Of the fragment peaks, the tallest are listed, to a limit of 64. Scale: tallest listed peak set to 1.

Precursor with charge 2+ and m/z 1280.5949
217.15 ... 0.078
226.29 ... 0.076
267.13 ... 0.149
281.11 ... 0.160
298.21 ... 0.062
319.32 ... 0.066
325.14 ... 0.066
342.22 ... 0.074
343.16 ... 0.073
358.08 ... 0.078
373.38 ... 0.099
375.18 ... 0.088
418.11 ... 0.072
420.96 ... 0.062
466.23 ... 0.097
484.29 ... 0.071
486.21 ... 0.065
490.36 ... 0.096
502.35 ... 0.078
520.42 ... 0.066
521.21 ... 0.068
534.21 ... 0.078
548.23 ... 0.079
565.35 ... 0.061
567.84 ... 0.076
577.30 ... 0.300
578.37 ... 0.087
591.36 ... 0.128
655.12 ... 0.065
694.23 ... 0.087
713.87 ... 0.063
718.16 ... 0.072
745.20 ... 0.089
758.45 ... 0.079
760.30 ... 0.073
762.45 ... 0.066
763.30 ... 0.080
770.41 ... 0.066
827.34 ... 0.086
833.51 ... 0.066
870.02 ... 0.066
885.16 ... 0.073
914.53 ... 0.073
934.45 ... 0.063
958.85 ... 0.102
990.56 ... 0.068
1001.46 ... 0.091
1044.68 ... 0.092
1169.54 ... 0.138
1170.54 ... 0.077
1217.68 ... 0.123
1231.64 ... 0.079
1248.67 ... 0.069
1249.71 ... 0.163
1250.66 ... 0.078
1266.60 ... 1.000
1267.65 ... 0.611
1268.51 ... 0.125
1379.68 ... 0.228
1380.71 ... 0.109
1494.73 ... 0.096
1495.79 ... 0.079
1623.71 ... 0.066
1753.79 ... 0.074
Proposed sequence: FFGNVELMQDLPPASSSYPSMSR [confident]
Chemical formula: C113H170N28O36S2
Cleavages seen: 12 of 22
Observed mass: 2559.175 Da
Matched peaks: 577.30 y5, 827.34 y7 +SY, 914.53 y8 +S, 1001.46 y9 +S, 1169.54 y11 +PA, 1266.60 y12 +P, 1379.68 y13 +L, 1494.73 y14 +D, 1753.79 y16 +MQ, 466.23 b4, 565.35 b5 +V, 694.23 b6 +E, 375.18 y3-H2O, 1248.67 y12-H2O, 548.23 b5-NH3, 267.13 a2, 578.37 y5 13C, 1170.54 y11 13C, 1267.65 y12 13C, 1380.71 y13 13C, 1495.79 y14 13C

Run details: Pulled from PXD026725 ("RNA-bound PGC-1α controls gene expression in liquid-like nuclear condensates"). Sample organism: Mus musculus. Proteolysis: trypsin. MS2 resolution: low (0.5 m/z tolerance).